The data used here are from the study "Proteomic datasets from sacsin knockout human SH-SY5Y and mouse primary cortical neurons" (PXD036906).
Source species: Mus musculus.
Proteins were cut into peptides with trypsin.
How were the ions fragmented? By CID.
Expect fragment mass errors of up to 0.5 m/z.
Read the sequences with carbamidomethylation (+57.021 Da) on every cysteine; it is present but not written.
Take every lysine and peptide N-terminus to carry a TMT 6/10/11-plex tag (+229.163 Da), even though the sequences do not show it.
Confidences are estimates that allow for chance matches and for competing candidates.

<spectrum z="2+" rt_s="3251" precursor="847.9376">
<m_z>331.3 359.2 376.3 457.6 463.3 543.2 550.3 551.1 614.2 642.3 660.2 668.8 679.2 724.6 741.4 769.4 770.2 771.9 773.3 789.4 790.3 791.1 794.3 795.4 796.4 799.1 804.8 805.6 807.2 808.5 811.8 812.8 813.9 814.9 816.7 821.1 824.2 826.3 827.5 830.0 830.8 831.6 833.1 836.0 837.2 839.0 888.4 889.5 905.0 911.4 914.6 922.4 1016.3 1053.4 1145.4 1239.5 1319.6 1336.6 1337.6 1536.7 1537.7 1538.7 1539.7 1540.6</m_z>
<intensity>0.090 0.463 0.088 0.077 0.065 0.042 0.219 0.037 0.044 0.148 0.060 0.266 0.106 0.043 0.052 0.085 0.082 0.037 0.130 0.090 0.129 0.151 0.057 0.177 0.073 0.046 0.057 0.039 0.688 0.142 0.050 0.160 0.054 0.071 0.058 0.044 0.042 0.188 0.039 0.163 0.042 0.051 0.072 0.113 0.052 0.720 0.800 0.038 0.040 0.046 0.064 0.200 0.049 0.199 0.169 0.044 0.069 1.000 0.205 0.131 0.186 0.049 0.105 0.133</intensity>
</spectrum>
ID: EPSVMDQESSK
ID confidence: 0.99
PTMs: only the fixed ones
Chemical formula: C65[13C]8H121N15[15N]2O26S
Bonds covered: 10 of 10
Protein: E3 ubiquitin-protein ligase Praja-2 (Pja2, Q80U04)
Residues: 8-18
Residues whose order the peaks leave open: none
Assigned peaks:
376.3 → y1+
463.3 → y2+
550.3 → y3+
679.2 → y4+
807.2 → y5+
922.4 → y6+
1053.4 → y7+
1239.5 → y9+
1336.6 → y10+
668.8 → y10++
359.2 → b1+
543.2 → b3+
642.3 → b4+
773.3 → b5+
888.4 → b6+
1145.4 → b8+
789.4 → y5-H2O+
790.3 → y5-NH3+
839.0 → prec-H2O++
889.5 → b6+ M+1
1337.6 → y10+ M+1